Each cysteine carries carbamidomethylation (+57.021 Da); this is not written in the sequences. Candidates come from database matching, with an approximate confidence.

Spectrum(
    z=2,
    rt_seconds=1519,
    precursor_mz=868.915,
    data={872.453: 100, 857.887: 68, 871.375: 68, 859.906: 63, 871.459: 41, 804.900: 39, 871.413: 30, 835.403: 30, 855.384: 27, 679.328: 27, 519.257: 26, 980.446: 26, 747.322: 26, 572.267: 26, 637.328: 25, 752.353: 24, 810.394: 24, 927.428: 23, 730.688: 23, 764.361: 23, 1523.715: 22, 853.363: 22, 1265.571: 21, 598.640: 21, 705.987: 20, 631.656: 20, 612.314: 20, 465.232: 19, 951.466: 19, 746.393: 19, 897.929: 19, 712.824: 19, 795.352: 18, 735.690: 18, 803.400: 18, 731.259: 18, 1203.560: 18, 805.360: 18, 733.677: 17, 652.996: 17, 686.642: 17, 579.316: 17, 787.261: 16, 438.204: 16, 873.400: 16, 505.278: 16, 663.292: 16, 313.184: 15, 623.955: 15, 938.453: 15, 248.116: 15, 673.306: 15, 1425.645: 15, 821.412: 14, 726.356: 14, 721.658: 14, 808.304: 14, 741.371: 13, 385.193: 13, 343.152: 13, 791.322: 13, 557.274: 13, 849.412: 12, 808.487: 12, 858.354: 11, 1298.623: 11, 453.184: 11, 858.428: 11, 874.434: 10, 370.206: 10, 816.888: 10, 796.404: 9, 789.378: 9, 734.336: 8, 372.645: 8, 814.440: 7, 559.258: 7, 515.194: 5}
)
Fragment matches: 810.394 y7; 938.453 y8; 712.824 y12^2; 1523.715 y13; 313.184 b3; 370.206 b4; 927.428 b8; 859.906 prec-H2O^2
Proposed sequence: NVVGYEHQGFTTEQK, 0.90
Modifications: none | Monoisotopic mass: 1735.8166 Da | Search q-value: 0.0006 | Order not fixed by the main ion series: N1-V2, Y5-H7, G9-K15

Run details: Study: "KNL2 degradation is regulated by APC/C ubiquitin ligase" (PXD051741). Source species: Arabidopsis thaliana. Recorded for this sample: extract: IgG bead affinity purification, in-gel tryptic digest. Proteins were proteolysed with trypsin. Acquired on maXis.